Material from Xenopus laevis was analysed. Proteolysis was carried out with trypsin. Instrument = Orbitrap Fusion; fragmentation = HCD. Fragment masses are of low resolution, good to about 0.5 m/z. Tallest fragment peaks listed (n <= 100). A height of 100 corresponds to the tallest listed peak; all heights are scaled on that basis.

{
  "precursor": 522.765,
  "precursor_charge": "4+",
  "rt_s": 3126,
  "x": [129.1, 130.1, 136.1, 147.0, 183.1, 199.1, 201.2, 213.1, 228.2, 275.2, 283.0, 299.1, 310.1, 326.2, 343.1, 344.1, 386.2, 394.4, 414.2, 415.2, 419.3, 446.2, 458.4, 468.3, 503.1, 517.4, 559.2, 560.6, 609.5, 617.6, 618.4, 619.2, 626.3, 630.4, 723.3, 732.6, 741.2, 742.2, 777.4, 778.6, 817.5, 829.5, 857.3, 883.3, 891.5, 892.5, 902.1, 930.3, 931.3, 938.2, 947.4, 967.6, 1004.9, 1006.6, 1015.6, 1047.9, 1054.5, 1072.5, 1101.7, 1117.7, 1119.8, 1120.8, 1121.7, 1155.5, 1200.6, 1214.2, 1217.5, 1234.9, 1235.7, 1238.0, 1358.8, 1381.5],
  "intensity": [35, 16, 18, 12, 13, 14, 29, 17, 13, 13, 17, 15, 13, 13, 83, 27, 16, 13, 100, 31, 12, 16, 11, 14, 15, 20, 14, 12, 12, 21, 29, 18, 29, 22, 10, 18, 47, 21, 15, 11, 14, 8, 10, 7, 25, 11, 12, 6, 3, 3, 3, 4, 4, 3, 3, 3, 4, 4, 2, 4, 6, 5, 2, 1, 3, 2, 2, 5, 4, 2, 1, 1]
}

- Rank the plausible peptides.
  1) RADAPDDLDDLNFLNQKK, 0.99

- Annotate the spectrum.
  {"y(1)": 147.0, "y(2)": 275.2, "y(4)": 517.4, "y(5)": 630.4, "y(7)": 891.5, "y(7)++": 446.2, "y(9)++": 560.6, "y(14)+++": 559.2, "b(2)": 228.2, "b(3)": 343.1, "b(4)": 414.2, "b(6)": 626.3, "b(7)": 741.2, "y(10)-NH3": 1217.5, "b(7)-H2O": 723.3, "a(1) or y(1)-H2O": 129.1, "y(3)-NH3 or a(4)": 386.2, "y(6) or b(14)-H2O++": 777.4, "b(4) isotope": 415.2, "b(7) isotope": 742.2, "y(7) isotope": 892.5}

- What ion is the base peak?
  The annotation at m/z 414.2 is b(4), which stands for the first 4 residues (RADA), charge 1+.

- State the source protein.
  Eukaryotic translation initiation factor 2 subunit 2 (eif2s2.L, Q6Q4H9), residues 65 to 82.